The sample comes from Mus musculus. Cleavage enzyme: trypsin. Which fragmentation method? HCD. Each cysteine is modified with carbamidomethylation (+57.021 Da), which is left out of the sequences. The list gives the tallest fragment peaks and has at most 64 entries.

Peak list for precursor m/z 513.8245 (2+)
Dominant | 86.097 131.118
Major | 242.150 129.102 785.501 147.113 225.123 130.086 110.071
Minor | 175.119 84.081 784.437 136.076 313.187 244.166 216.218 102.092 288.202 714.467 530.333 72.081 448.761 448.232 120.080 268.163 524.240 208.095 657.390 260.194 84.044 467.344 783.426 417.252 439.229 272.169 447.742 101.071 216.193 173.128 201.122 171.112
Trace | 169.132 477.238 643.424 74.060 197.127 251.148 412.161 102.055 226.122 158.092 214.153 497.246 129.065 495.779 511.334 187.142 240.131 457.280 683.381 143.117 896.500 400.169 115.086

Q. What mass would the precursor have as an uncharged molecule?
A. M = (m/z − 1.00728) × 2 = 1025.634 Da.

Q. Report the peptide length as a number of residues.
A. 9 amino acid residues.

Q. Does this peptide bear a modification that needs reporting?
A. Negative.

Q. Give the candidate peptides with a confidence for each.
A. LQAALINRK (confidence 0.99)

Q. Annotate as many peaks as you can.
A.
ion	m/z
y1	147.113
y3	417.252
y4	530.333
y5	643.424
y6	714.467
y7	785.501
y8++	457.280
b2	242.150
b3	313.187
y1-H2O	129.102
y1-NH3	130.086
y8-NH3++	448.761
b2-NH3	225.123
a2	214.153
Q-NH3 immonium	84.044
K-NH3 immonium	84.081
L/I immonium	86.097
Q immonium	101.071

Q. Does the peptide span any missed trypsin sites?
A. The count is 1, after R8.

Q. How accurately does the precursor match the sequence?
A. The calculated m/z equals 513.8246; accordingly, the error equals -0.1 ppm.

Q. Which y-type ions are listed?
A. y1, y3, y4, y5, y6, y7 and y8.

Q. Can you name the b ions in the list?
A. b2 and b3.